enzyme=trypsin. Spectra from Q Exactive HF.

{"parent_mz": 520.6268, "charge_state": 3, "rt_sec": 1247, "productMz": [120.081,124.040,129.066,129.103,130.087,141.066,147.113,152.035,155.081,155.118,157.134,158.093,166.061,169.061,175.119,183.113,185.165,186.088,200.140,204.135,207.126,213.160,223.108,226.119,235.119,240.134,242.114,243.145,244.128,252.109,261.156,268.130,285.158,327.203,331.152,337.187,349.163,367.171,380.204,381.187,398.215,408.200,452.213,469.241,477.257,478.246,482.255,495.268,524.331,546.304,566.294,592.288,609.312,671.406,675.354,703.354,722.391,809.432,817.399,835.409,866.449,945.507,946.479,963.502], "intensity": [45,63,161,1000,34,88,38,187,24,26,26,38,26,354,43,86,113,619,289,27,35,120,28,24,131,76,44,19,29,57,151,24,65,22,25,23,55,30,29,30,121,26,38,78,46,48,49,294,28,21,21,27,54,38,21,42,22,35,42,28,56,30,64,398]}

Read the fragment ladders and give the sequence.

Precursor (3+) at m/z 520.6268: neutral mass 1558.859 Da.

y series (read from the C-terminus; start 19.018, water plus a proton):
y1 147.113: +128.095 = K
y2 261.156: +114.043 = N
y3 398.215: +137.059 = H
y4 495.268: +97.053 = P
y5 609.312: +114.044 = N
y6 722.391: +113.079 = L/I
y7 809.432: +87.041 = S
y8 866.449: +57.017 = G
y9 963.502: +97.053 = P
From the end of the y ladder to the whole peptide (MH+): 596.36 = an unassigned stretch

Start at 1.007 (a proton) and follow the b series from the N-terminus:
b2 186.088: +185.081 = maybe A + N, or G + Q; order not shown
b3 285.158: +99.070 = V

From b 285.158, y 963.502 and the neutral mass: 312.21 = tentatively R + R

Sequence with mass gaps: {185.081}V{312.21}PGSLNPHNK. Mass does not tell L from I, so L stands for either.

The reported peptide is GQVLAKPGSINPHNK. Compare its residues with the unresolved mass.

The gap of 185.081 is GQ, calculated 185.080.
The gap of 312.21 is LAK, calculated 312.216.
Whole peptide: calculated 1558.858 Da, measured 1558.859.

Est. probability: 99%
Fragment assignments:
129.103	y1-H2O
130.087	y1-NH3
147.113	y1
155.081	internal-PG
158.093	a2
169.061	b2-NH3
185.165	internal-VL-CO
186.088	b2
200.140	internal-AK
207.126	internal-PH-CO
213.160	internal-VL
235.119	internal-PH
242.114	internal-PGS
243.145	y2-H2O
244.128	y2-NH3
252.109	internal-HN
261.156	y2
268.130	b3-NH3
285.158	b3
349.163	internal-NPH
380.204	y3-H2O
381.187	y3-NH3
398.215	y3
469.241	internal-PGSIN
477.257	y4-H2O
478.246	y4-NH3
482.255	y9²⁺
495.268	y4
546.304	y10²⁺
566.294	internal-PGSINP
592.288	y5-NH3
609.312	y5
722.391	y6
809.432	y7
866.449	y8
946.479	y9-NH3
963.502	y9